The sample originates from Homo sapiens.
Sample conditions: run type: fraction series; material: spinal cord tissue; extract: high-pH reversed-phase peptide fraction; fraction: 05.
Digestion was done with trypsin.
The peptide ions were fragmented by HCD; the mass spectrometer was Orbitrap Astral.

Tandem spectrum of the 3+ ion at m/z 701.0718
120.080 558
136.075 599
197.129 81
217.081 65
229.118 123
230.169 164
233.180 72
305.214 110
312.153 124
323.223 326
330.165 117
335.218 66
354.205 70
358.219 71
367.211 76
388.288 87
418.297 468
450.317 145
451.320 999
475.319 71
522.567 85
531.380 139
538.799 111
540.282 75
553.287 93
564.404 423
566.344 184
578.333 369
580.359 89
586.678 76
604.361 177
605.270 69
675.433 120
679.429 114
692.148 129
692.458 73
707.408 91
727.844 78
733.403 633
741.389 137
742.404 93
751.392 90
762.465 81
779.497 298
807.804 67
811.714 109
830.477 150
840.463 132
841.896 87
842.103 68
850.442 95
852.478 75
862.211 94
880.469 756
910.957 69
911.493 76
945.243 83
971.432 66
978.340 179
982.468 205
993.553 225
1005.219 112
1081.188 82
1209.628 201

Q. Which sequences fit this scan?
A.
1) [TMTpro]-IGEEFLTDLSQLK[TMTpro] - 99%

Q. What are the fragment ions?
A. 451.320 [y1], 880.469 [b5], 733.403 [b4], 120.080 [imm F], 418.297 [b1], 564.404 [y2], 779.497 [y4], 993.553 [b6], 1209.628 [b8], 604.361 [b3], 312.153 [int LTD-H2O], 229.118 [int DL], 675.433 [y3-NH3], 330.165 [int LTD], 305.214 [tag ion], 762.465 [y4-NH3], 852.478 [a5], 692.458 [y3], 475.319 [b2], 217.081 [int TD]